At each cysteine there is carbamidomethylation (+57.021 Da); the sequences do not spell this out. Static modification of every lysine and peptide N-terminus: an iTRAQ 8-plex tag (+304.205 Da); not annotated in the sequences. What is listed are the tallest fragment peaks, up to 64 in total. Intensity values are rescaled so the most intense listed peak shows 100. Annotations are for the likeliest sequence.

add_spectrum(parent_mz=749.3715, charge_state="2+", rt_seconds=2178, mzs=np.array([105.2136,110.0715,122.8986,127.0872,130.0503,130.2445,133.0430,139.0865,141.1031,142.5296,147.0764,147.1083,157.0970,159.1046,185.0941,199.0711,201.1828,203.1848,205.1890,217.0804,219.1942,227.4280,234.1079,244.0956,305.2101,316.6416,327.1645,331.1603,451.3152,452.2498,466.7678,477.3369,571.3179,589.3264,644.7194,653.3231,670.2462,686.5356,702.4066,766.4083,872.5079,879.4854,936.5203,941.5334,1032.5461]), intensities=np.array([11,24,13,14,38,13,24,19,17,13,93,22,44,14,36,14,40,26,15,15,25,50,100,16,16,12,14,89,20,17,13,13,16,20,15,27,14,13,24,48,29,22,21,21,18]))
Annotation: y2 at 234.1079, y1 at 147.0764, y3 at 331.1603, b4 at 766.4083, y1-NH3 at 130.0503, b3 at 653.3231, b4-CH4SO at 702.4066, Imm-C(cam) at 133.0430, b5 at 879.4854, b6 at 936.5203, b3-CH4SO at 589.3264, b7-CH4SO at 1032.5461, b1 at 452.2498, whole tag at 305.2101, y2-NH3 at 217.0804
Best candidate: M(+15.99)NSLLGCAPSQ
Chance of being right: 99%
Molecular formula: C54[13C]7H104N17[15N]O21S2
Mass error: +1.0 ppm
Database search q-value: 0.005
Observed mass: 1496.728 Da
Peptide ends: one end was not made by the enzyme
Order not shown by the fragments: N2-S3, C7-A8

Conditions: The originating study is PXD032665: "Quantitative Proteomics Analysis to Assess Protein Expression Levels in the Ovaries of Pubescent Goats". Species sampled: Capra hircus. Sample conditions: strain: Anhui white goat; material: ovary; itraq mix: prepubertal and pubertal ovaries. Proteolysis: trypsin. What were the spectra measured on? Q Exactive HF.